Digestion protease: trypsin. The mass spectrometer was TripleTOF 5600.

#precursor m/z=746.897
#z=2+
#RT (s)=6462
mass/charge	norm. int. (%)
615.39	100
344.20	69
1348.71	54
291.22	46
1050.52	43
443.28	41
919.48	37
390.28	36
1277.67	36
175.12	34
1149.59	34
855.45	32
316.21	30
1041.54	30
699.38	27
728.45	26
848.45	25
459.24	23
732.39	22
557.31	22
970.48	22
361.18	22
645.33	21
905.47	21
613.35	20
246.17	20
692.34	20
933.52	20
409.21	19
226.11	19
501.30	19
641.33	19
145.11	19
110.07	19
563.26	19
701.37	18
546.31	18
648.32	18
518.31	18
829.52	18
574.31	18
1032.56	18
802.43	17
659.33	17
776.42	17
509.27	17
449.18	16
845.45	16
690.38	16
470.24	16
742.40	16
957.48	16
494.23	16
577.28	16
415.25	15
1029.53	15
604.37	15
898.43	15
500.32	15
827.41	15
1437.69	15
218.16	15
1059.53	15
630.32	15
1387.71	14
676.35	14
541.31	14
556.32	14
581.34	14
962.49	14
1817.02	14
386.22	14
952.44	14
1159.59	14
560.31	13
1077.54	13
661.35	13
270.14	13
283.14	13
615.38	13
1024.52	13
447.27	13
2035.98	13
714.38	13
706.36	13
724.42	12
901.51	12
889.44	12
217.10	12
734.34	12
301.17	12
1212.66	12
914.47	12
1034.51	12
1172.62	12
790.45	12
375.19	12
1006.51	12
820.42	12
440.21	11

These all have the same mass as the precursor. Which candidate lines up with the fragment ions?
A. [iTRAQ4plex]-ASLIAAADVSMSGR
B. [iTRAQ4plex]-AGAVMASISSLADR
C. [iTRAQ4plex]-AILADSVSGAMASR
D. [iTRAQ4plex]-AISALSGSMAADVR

(B)

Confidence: high
Explained peaks: y1 (175.12), a3 (316.21), b3 (344.20), y3 (361.18), internal-SISS (375.19), b4 (443.28), b5 (574.31), y6-H2O (630.32), y6 (648.32), b7-H2O (714.38), b7 (732.39), y8 (848.45), y9 (919.48), y10 (1050.52), y11 (1149.59), y13 (1277.67)